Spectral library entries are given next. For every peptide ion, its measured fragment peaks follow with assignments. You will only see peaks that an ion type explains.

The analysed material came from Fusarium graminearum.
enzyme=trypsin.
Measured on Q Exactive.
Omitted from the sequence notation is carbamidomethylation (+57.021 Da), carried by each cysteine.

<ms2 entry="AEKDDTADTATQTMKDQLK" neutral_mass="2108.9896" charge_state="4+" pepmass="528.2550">
<mass_to_charge>147.11 173.09 189.09 199.07 201.09 217.08 230.11 244.13 260.20 321.64 371.23 388.26 460.20 487.27 487.76 503.29 537.79 546.79 559.24 582.31 631.38 632.83 642.27 660.28 681.34 690.35 717.36 731.32 762.42 863.47 991.52 1092.57</mass_to_charge>
<height>361 675 224 340 267 202 264 377 196 190 214 182 176 208 292 377 187 685 306 682 396 450 536 491 434 488 178 209 490 999 228 336</height>
<ann>"y1" "a2" "internal-DT-28" "internal-DT-18" "b2" "internal-DT" "internal-TQ" "internal-KD" "y2" "b6-18^2" "y3-17" "y3" "internal-KDDT" "y8-18^2" "y8-17^2" "y4" "y9-18^2" "y9^2" "b5" "y10^2" "y5" "y11^2" "b6-18" "b6" "y12-18^2" "y12^2" "y13-17^2" "b7" "y6" "y7" "y8" "y9"</ann>
</ms2>
Match confidence: 0.99